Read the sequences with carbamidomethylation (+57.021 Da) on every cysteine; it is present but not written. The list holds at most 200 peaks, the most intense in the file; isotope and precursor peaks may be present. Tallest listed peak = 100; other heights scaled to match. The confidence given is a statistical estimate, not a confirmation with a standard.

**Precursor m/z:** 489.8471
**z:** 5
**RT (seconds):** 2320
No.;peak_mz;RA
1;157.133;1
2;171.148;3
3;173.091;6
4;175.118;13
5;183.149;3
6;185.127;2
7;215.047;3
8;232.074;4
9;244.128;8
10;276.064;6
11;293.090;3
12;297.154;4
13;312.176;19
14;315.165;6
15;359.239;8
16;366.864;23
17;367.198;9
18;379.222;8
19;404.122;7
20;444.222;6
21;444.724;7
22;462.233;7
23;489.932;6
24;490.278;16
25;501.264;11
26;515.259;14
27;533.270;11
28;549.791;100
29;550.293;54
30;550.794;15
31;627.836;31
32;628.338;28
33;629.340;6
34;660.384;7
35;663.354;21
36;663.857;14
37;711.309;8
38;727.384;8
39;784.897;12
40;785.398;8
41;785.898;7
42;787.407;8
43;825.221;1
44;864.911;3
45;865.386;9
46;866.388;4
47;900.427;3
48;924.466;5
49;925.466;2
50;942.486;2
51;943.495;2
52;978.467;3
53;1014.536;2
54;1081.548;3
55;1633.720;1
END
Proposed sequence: TAAAFALACDQAGVPLQRYEHR (prob. 99%)
Modifications: only the fixed ones; Precursor mass error: -1.1 ppm; Matched intensity: 82%; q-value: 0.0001; Protein: Probable M18 family aminopeptidase 2 (apeB, I7FLC6); Location: 343-364; Species: Mycolicibacterium smegmatis; Precursor neutral mass: 2444.199 Da; Order not fixed by the main ion series: T1-A2, G13-V14, Q17-E20
Peak assignments: y1 at 175.118, y2 at 312.176, y6(2+) at 444.724, y7(2+) at 501.264, y8(2+) at 549.791, y8(3+) at 366.864, y10(2+) at 627.836, y11(2+) at 663.354, y12(2+) at 727.384, y13(2+) at 784.897, y14(2+) at 864.911, y15(2+) at 900.427, b2 at 173.091, b3 at 244.128, b4 at 315.165, b5 at 462.233, b6 at 533.270, y8-NH3 at 1081.548, b4-H2O at 297.154, b5-H2O at 444.222, b6-H2O at 515.259, internal AC at 232.074, internal CD at 276.064, internal CDQ at 404.122, internal PLQRYE at 787.407, y8(3+) 13C at 367.198, y8(2+) 13C at 550.293, y8(2+) 13C2 at 550.794, y10(2+) 13C at 628.338, y11(2+) 13C at 663.857, y13(2+) 13C at 785.398, y13(2+) 13C2 at 785.898
Probable co-eluting peptide: LAEHEMPGLMALR (3+, m/z 489.92): b2 at 185.127, y3 at 359.239, y4 at 490.278, y6 at 660.384, b6 at 711.309, b8 at 865.386, b9 at 978.467

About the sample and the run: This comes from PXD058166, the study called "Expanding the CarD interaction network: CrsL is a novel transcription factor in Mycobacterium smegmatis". The biological source of the sample is Mycolicibacterium smegmatis. Experimental condition: material: cells; genotype: ApeB-FLAG; treatment: anhydrotetracycline induction; dose: 10 ng/mL anhydrotetracycline; time: stationary phase (24 h); medium: Middlebrook 7H9 with 0.2% glycerol and 0.05% Tween 80; extract: anti-FLAG immunoprecipitation eluate. Digestion protease: trypsin. For these measurements the instrument was Orbitrap Fusion Lumos and fragmentation was done by HCD.